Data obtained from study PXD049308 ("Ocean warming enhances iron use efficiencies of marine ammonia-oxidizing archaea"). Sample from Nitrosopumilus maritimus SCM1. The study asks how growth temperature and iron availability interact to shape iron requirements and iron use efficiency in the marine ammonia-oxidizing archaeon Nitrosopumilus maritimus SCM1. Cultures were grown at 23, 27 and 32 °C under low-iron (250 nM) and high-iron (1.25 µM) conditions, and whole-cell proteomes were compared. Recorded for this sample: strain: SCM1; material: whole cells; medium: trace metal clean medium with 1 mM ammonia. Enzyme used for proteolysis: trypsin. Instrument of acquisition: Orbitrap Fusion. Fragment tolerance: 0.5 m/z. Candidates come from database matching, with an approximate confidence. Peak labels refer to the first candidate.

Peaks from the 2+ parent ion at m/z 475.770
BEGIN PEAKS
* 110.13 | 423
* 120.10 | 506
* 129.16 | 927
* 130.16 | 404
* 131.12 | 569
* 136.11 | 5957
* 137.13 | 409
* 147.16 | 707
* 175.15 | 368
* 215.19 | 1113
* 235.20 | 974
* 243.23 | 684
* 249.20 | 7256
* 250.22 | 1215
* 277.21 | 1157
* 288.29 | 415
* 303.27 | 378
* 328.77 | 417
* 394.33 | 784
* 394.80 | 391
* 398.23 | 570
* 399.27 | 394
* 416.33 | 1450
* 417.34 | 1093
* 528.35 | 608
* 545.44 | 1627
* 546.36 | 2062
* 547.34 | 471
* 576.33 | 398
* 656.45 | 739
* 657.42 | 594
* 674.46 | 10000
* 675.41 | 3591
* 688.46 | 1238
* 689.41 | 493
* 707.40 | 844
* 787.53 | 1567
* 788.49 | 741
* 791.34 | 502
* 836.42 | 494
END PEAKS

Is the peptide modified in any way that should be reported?
No, none.

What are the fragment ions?
y1 +K (147.16); y2 +R (303.27); y3 +I (416.33); y4 +E (545.44); y5 +E (674.46); y6 +I (787.53); b2 +YI (277.21); y1-H2O (129.16); y4-NH3 (528.35); y5-H2O (656.45); y5-H2O++ (328.77); a2 (249.20); y5 M+1 (675.41); y6 M+1 (788.49)

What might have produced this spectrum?
- YIEEIRK (confidence 0.99)